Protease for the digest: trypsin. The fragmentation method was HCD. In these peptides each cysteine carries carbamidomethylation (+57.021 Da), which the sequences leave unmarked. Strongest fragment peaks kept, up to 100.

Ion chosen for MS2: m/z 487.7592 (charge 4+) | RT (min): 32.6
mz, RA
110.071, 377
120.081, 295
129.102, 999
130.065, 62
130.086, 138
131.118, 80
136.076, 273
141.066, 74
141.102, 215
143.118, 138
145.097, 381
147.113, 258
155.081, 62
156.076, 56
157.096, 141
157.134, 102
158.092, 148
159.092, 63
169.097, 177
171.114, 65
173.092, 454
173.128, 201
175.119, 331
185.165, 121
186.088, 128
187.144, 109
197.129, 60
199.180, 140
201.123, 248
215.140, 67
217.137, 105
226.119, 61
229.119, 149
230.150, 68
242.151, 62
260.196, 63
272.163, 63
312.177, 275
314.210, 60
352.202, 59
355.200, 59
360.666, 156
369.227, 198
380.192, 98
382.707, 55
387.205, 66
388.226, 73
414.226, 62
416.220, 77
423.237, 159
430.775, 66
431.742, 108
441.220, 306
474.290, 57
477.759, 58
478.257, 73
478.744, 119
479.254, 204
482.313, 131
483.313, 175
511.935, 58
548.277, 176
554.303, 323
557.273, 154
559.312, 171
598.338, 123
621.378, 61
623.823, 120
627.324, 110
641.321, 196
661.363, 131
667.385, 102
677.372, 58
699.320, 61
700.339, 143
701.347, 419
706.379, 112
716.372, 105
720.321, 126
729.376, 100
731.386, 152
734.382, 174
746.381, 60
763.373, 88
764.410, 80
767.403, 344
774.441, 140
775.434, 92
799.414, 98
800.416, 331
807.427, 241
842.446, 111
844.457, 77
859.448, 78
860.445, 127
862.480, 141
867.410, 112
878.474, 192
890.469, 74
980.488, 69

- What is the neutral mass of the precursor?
  It comes to 1947.008 Da, via (m/z − 1.00728) × 4.

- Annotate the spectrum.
  - y1, 175.119
- y2, 312.177
- y3, 441.220
- y4, 554.303
- y5, 667.385
- y13^2+, 767.403
- y13^3+, 511.935
- b2, 186.088
- b10^2+, 557.273
- b12^2+, 641.321
- b10-H2O^2+, 548.277
- a2, 158.092
- GPA internal, 226.119
- LEH internal, 380.192
- PALLEH internal, 661.363
- PSRDWG internal, 699.320
- immonium H, 110.071
- immonium W, 159.092

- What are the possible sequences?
  NATKPSRDWGPALLEHR
Confidence in the match: firm